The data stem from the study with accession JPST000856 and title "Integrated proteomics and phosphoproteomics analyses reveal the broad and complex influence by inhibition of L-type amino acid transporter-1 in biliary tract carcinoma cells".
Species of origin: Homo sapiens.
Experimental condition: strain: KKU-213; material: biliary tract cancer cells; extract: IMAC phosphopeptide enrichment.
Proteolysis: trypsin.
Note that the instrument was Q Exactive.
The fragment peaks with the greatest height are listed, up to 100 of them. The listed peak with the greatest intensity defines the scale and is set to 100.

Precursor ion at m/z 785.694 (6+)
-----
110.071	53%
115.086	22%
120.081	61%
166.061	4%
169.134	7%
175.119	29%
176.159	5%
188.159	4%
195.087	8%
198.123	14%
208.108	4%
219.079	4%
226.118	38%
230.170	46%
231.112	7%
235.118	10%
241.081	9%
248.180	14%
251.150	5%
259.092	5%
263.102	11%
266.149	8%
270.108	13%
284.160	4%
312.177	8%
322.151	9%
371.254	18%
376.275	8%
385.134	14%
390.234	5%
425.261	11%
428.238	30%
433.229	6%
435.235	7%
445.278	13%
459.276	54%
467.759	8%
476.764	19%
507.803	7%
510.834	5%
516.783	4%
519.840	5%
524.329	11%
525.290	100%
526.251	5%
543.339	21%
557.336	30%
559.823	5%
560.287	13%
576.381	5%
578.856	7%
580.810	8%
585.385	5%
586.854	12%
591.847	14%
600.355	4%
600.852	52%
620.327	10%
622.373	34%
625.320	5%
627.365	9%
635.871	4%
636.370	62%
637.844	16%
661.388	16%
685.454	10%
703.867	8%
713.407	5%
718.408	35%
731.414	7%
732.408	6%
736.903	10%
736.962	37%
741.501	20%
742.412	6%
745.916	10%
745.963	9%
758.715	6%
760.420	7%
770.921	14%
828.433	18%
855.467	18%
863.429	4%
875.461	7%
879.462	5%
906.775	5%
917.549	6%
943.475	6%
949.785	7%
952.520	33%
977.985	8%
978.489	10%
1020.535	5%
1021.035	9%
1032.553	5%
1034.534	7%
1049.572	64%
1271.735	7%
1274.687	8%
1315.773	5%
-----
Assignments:
- y9^2+, 525.29
- y9, 1049.57
- b9^2+, 636.37
- immonium F, 120.08
- b5^2+, 459.28
- immonium H, 110.07
- b8^2+, 600.85
- whole tag, 230.17
- int PQ, 226.12
- y6, 718.41
- y8, 952.52
- y7^2+, 428.24
- b7^2+, 557.34
- y1, 175.12
- y8^2+, 476.76
- y7, 855.47
- b13^2+, 828.43
- y5, 661.39
- y11^2+, 637.84
- b12^2+, 770.92
- b8-H2O^2+, 591.85
- int PGDD, 385.13
- int PQ-CO, 198.12
- int PGD, 270.11
- b4, 560.29
- y4, 524.33
- y3, 425.26
- int FD, 263.10
- b16-H3PO4^2+ M+1, 978.49
- int PH, 235.12
- int EE-H2O, 241.08
- b9-H2O^2+, 627.37
- int HG, 195.09
- y11, 1274.69
- y2, 312.18
- y10-NH3^2+, 580.81
- b16-H3PO4^2+, 977.99
- int PVS-H2O, 266.15
- b6^2+, 507.80
- b9, 1271.74
- b17-H3PO4^2+, 1034.53
- b15^2+, 943.48
- b5, 917.55
- int EE, 259.09
- int PPHGHV, 625.32
- int PPHGH, 526.25
- int LH, 251.15
- y9-NH3, 1032.55
- b11^2+, 713.41
- int PVS, 284.16
First choice: (+229.16)-GSGEK(+229.16)PVSAPGDDTES(+79.97)LHS(+79.97)QGEEEFDMPQPPHGHVLHR
P(correct): 75%
Other contenders: (+229.16)-GSGEK(+229.16)PVSAPGDDT(+79.97)ESLHS(+79.97)QGEEEFDMPQPPHGHVLHR - 20%
These differ only in where the modification sits.
Protein: TP53-binding protein 1 (TP53BP1, Q12888); Precursor neutral mass: 4708.120 Da